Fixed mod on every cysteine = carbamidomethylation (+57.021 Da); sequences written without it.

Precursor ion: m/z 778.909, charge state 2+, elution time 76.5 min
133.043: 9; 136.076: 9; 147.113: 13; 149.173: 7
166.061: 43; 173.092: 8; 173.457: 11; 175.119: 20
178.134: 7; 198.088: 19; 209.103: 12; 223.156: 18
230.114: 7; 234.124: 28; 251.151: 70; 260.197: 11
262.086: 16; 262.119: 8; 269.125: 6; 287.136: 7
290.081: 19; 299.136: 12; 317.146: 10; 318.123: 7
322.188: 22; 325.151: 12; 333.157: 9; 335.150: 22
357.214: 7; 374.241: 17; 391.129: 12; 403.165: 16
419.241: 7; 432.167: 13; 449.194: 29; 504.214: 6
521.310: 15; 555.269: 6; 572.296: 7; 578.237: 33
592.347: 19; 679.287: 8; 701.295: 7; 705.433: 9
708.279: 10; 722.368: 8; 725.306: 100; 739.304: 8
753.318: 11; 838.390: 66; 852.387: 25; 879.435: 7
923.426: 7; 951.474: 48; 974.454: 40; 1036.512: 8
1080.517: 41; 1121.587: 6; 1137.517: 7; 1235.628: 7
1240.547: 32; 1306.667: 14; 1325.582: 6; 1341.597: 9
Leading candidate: IHANSDDVIAFNLK, secure, 99%
Elemental formula: C69H109N19O22; Calculated monoisotopic mass: 1555.7995 Da; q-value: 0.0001; Source protein: Outer membrane autotransporter barrel domain protein (HMPREF0397_1639, D5REK4); Residues: 886-899; Organism: Fusobacterium nucleatum; Order not shown by the fragments: S5-D7
Labelled peaks: 147.113 is y1, 260.197 is y2, 374.241 is y3, 521.310 is y4, 592.347 is y5, 705.433 is y6, 1121.587 is y10, 1235.628 is y11, 1306.667 is y12, 722.368 is y13^2, 251.151 is b2, 322.188 is b3, 753.318 is b7, 852.387 is b8, 1036.512 is b10, 357.214 is y3-NH3, 223.156 is a2, 333.157 is int. AFN
Looks chimeric with: GSATCELIFENCR, 2+, precursor 778.85. Ions: 175.119 is y1, 317.146 is b4, 335.150 is y2, 449.194 is y3, 578.237 is y4, 725.306 is y5, 838.390 is y6, 951.474 is y7, 1080.517 is y8, 1240.547 is y9, 1341.597 is y10

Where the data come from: Source species: Fusobacterium nucleatum subsp. nucleatum ATCC 23726. Recorded for this sample: strain: ATCC 23726; material: cells; genome: NZ_CP028109.1. Enzyme used for proteolysis: trypsin. Acquisition details: instrument Orbitrap Fusion, fragmentation HCD.